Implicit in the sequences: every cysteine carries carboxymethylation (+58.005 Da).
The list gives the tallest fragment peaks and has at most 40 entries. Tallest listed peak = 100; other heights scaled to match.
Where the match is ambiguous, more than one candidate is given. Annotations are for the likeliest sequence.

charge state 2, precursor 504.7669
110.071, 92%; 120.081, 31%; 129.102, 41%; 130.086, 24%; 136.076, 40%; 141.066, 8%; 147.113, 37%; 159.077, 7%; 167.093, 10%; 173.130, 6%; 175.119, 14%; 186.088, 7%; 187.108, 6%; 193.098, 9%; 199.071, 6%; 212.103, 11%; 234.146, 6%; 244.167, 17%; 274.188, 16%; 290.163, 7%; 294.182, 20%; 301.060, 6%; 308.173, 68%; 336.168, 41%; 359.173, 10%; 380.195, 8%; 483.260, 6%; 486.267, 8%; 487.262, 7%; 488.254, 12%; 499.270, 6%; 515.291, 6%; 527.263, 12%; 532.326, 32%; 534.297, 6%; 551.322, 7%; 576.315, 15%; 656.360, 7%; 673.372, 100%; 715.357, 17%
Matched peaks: {"147.113": "y1 +K", "294.182": "y2 +F", "576.315": "y5 +APN", "673.372": "y6 +P", "336.168": "b3 +[Formyl]-IGH", "715.357": "b7", "129.102": "y1-H2O", "130.086": "y1-NH3", "488.254": "y4-NH3", "308.173": "a3", "212.103": "internal PN", "359.173": "internal PNF", "380.195": "internal PAPN", "527.263": "internal PAPNF", "110.071": "immonium H", "120.081": "immonium F"}
Possible identities:
  [Formyl]-IGHPAPNFK - 0.85
  another sequence or form - 0.15
Modified residues: formylation on the N-terminus; Molecular formula: C47H69N13O12; Monoisotopic mass: 1007.5189 Da; Matched intensity: 69%; Bonds covered: 4 of 8; Protein: Peroxiredoxin-1 (PRDX1, Q06830); Position in protein: 8-16; Measured neutral mass: 1007.519 Da

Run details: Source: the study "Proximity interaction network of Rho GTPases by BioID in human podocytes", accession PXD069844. Species of origin: Homo sapiens. Cleavage enzyme: trypsin. For these measurements the instrument was Orbitrap Fusion.